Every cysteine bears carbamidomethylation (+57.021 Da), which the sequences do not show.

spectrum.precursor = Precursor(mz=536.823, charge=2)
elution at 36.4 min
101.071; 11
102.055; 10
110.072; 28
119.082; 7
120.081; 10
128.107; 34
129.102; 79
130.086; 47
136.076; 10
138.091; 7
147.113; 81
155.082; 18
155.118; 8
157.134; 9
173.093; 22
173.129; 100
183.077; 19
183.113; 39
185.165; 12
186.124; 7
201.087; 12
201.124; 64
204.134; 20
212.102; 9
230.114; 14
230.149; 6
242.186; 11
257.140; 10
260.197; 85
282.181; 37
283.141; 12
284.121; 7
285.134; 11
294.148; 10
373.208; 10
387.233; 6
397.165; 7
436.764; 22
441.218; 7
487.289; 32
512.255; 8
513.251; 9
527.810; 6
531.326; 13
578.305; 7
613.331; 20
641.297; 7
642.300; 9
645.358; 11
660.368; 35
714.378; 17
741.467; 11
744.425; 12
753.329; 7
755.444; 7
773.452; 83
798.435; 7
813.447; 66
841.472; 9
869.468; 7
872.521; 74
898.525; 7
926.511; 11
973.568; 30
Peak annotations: y1 (147.11); y2 (260.20); y4 (531.33); y5 (660.37); y6 (773.45); y6^2 (387.23); y7 (872.52); y7^2 (436.76); y8 (973.57); y8^2 (487.29); b2 (201.12); b7 (813.45); y1-H2O (129.10); y1-NH3 (130.09); y2-H2O (242.19); y6-H2O (755.44); b2-H2O (183.11); b3-H2O (282.18); a2 (173.13); Imm-E (102.06)
Match: VTVIERDLK 99%
Modifications: none
Molecular formula: C47H85N13O15
Monoisotopic mass: 1071.6288 Da
Explained intensity: 65%
Cleavages seen: 7 of 8
Protein: Squalene monooxygenase (SQLE, Q14534)
Taxon: Homo sapiens
Observed mass: 1071.631 Da
Order not shown by the fragments: R6-D7

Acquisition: This sample is of Homo sapiens origin. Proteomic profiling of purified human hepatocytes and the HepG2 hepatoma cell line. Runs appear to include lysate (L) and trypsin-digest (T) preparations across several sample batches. The sample: method: Q Exactive, LC-MS/MS. Digested with trypsin. The method of fragmentation was HCD.